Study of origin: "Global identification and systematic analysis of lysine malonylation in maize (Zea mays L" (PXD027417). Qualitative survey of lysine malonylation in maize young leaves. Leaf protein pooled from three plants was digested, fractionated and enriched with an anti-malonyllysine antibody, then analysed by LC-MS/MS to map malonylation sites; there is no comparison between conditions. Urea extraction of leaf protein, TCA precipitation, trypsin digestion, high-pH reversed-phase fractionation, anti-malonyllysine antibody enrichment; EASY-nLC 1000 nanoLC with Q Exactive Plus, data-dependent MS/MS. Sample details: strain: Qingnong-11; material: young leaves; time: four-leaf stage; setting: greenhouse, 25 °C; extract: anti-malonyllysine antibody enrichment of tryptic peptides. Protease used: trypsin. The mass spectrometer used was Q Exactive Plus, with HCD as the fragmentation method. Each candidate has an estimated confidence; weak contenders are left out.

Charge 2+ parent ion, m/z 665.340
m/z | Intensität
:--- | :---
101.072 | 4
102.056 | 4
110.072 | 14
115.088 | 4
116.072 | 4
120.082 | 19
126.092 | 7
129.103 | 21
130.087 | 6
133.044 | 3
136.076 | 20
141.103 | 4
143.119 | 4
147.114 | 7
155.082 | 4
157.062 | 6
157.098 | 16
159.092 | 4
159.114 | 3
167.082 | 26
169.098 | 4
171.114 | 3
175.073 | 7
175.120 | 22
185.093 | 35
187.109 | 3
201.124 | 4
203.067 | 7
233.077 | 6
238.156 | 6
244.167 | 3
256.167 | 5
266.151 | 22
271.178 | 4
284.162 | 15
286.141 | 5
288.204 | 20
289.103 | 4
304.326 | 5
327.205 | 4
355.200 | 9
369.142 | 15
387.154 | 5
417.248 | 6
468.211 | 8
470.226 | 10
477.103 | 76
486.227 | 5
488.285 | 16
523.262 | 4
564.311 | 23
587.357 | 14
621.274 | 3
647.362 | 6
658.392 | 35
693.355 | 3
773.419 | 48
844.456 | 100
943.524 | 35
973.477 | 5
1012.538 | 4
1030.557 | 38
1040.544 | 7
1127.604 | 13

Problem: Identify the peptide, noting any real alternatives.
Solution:
- SDPSVADAVAELR (0.99)

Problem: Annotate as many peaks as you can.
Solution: 102.056 [imm. E], 143.119 [int VA-28], 157.098 [int PS-28], 159.114 [int SV-28], 167.082 [int PS-18], 169.098 [int SV-18], 171.114 [int VA], 175.073 [a2], 175.120 [y1], 185.093 [int PS], 187.109 [int SV], 203.067 [b2], 266.151 [int PSV-18], 271.178 [y2-17], 284.162 [int PSV], 286.141 [int VAD], 288.204 [y2], 355.200 [int PSVA], 369.142 [b4-18], 387.154 [b4], 417.248 [y3], 468.211 [b5-18], 470.226 [int PSVAD], 488.285 [y4], 564.311 [y11^2+], 587.357 [y5], 658.392 [y6], 773.419 [y7], 844.456 [y8], 943.524 [y9], 1012.538 [y10-18], 1030.557 [y10], 1127.604 [y11]

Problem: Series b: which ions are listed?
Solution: b2 and b4.

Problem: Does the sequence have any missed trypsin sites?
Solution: It has none.

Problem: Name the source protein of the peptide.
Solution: Photosystem II repair protein PSB27-H1 chloroplastic (LOC100282043, C0P7G8), residues 90 to 102; it is shared, with other genes numbering 3.

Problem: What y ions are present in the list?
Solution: y1, y2, y3, y4, y5, y6, y7, y8, y9, y10 and y11.